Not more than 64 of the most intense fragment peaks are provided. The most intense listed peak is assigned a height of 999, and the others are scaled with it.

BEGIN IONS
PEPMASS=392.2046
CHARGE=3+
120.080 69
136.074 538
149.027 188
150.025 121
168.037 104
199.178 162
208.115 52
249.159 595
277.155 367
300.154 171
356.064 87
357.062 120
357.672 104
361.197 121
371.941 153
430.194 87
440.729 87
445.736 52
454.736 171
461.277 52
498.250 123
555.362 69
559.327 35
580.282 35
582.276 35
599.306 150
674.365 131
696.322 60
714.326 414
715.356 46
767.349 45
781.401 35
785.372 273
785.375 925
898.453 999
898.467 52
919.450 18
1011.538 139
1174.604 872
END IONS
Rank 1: YLIADTHWR
Est. probability: 0.99
Intensity explained: 65%
Cleavages seen: 7 of 8
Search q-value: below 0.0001
Neutral mass: 1173.592 Da
Order taken from the database: W8-R9
Ions assigned:
immonium Y	136.074
a2	249.159
b2	277.155
y4 2+	300.154
y5 2+	357.672
y2	361.197
y7-H2O 2+	440.729
b4	461.277
y3	498.250
y4-NH3	582.276
y4	599.306
y5-H2O	696.322
y5	714.326
y6-H2O	767.349
y6	785.372
y7	898.453
y8	1011.538
precursor	1174.604

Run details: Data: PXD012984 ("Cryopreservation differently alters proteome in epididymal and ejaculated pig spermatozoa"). The sample originates from Sus scrofa domesticus. Sample conditions: material: spermatozoa. The protease here was trypsin. Run on TripleTOF 5600.